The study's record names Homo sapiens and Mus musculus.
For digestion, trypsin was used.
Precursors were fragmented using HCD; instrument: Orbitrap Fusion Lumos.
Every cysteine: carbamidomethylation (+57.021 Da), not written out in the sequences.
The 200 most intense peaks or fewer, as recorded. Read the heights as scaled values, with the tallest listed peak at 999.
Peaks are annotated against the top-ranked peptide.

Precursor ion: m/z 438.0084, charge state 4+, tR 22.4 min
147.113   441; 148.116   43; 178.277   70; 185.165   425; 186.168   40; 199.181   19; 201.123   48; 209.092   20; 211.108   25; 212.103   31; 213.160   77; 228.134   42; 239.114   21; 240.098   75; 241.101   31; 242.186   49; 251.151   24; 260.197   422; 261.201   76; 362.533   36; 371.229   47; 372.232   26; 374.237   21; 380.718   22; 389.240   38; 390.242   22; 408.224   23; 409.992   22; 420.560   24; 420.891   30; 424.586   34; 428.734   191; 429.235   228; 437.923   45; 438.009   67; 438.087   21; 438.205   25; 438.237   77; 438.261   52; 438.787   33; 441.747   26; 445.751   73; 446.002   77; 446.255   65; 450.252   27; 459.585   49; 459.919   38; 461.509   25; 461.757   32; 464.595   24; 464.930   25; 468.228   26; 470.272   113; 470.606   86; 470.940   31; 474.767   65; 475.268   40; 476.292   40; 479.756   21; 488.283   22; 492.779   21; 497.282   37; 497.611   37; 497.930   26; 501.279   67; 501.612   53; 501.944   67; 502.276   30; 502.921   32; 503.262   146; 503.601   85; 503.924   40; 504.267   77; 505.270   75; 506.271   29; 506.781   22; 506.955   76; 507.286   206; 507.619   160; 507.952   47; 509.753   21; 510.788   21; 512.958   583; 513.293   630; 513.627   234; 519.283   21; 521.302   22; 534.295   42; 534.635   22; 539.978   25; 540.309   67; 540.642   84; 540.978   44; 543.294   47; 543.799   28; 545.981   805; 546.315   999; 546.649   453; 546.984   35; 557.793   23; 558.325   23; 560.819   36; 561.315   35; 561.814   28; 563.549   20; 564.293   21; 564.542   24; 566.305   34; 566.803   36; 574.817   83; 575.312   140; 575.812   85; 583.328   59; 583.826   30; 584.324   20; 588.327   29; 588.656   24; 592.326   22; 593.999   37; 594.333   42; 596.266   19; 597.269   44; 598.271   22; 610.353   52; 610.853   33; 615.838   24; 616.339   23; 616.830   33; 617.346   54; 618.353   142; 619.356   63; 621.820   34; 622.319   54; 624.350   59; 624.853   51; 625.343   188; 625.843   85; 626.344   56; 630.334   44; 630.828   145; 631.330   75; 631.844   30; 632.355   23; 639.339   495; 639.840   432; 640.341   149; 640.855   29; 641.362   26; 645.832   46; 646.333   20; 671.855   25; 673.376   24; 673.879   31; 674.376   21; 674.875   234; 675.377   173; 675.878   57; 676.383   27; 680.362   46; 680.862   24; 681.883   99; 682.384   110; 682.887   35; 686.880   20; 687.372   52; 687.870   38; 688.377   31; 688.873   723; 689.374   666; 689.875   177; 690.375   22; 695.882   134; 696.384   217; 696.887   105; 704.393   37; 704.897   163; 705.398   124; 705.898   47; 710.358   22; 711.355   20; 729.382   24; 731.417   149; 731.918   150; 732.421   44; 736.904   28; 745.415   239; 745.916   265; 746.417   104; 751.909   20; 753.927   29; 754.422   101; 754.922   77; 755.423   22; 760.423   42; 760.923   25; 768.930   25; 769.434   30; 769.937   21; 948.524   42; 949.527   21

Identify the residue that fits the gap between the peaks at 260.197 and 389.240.
The match is glutamate (E): gap 129.043, residue mass 129.043.

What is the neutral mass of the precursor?
Using (m/z − 1.00728) × 4, the mass is 1748.004 Da.

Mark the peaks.
147.113: y1, 148.116: y1+i, 185.165: a2, 186.168: a2+i, 213.160: b2, 242.186: y2-H2O, 260.197: y2, 261.201: y2+i, 371.229: y3-H2O, 372.232: y3-H2O+i, 374.237: b6(2+), 389.240: y3, 424.586: y10(3+), 438.009: p(4+), 470.272: y11(3+), 470.606: y11(3+)+i, 470.940: y11(3+)+2i, 492.779: y8-H2O(2+), 497.282: b12(3+), 512.958: y12(3+), 513.293: y12(3+)+i, 513.627: y12(3+)+2i, 545.981: y13(3+), 546.315: y13(3+)+i, 546.649: y13(3+)+2i, 546.984: y13(3+)+3i, 558.325: y9(2+), 617.346: b5-NH3, 696.384: y11-NH3(2+), 696.887: y11-NH3(2+)+i, 736.904: b12-NH3(2+), 745.415: b12(2+), 745.916: b12(2+)+i, 746.417: b12(2+)+2i, 760.423: y12-NH3(2+), 760.923: y12-NH3(2+)+i, 768.930: y12(2+), 769.434: y12(2+)+i, 769.937: y12(2+)+2i

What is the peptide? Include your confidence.
IVQHRLLSRQEELK
Conf.: secure, 99%